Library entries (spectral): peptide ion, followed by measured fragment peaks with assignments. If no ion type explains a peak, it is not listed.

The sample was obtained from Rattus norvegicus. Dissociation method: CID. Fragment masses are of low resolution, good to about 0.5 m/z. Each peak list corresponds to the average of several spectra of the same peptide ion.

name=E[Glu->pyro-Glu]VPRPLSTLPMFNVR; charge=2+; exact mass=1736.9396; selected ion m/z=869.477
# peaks
860.80 = 100 "p-H2O^2+"; 1274.50 = 84 "y11"; 975.50 = 83 "b9"; 763.30 = 69 "y6"; 1275.50 = 57 "y11 isotope";
976.40 = 51 "b9 isotope"; 464.20 = 34 "b4"; 1064.40 = 32 "y9"; 859.40 = 28 "y7-NH3"; 1203.50 = 23 "b11";
1563.60 = 22 "b14"; 1535.70 = 21 "a14"; 1464.50 = 21 "b13"; 1065.40 = 17 "y9 isotope"; 1204.50 = 17 "b11 isotope";
761.20 = 16 "b7"; 1350.50 = 16 "b12"; 746.30 = 14 "y6-NH3"; 1564.60 = 14 "b14 isotope"; 1351.60 = 12 "b12 isotope";
674.40 = 9 "b6"; 1177.40 = 8 "y10"; 535.40 = 7 "y4"; 876.50 = 7 "y7"; 844.50 = 7 "b8-H2O";
1175.40 = 7 "a11"; 858.40 = 7 "y7-H2O"; 447.30 = 7 "b4-NH3"
END
Conf.: 99%

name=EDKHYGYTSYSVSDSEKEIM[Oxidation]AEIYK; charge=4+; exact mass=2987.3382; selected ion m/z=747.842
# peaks
780.10 = 100 "y13^2+"; 873.10 = 94 "y15^2+"; 954.60 = 43 "y16^2+"; 829.60 = 38 "y14^2+"; 998.20 = 36 "y17^2+";
736.50 = 28 "y12^2+"; 679.00 = 24 "y11^2+"; 1048.70 = 16 "y18^2+"; 715.90 = 16 "b12^2+"; 730.30 = 10 "b6";
623.20 = 9 "y5"; 770.30 = 9 "y6"; 875.40 = 7 "b7-H2O"; 666.50 = 6 "b11^2+"
END
Conf.: 99%

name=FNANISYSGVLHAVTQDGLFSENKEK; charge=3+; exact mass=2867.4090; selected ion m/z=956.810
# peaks
1155.30 = 100 "y21^2+"; 1030.20 = 24 "y19^2+"; 1268.80 = 20 "y23^2+"; 1111.40 = 15 "b21^2+ or y20^2+"; 1304.40 = 14 "y24^2+";
1211.60 = 14 "y22^2+"; 938.40 = 11 "b18^2+"; 869.80 = 10 "y24^3+"; 986.70 = 7 "y18^2+"; 560.40 = 6 "b5";
881.50 = 5 "y7"; 1303.60 = 3 "b12"; 783.50 = 3 "y14^2+"
END
Conf.: 99%

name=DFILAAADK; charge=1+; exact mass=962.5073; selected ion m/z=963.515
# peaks
631.20 = 100 "b6"; 848.40 = 95 "y8"; 404.20 = 72 "y4"; 702.20 = 64 "b7"; 946.40 = 63 "p-NH3";
475.30 = 60 "y5"; 588.30 = 56 "y6"; 945.50 = 55 "p-H2O"; 560.20 = 45 "b5"; 849.50 = 36 "y8 isotope";
376.00 = 27 "b3"; 701.30 = 26 "y7"; 632.30 = 26 "b6 isotope"; 613.20 = 23 "b6-H2O"; 817.40 = 21 "b8";
489.20 = 21 "b4"; 684.20 = 19 "b7-H2O"; 603.30 = 18 "a6"; 703.20 = 17 "b7 isotope"; 561.30 = 16 "b5 isotope";
476.40 = 15 "y5 isotope"; 542.30 = 14 "b5-H2O"; 405.30 = 11 "y4 isotope"; 685.30 = 10 "b7-H2O isotope"
END
Conf.: 99%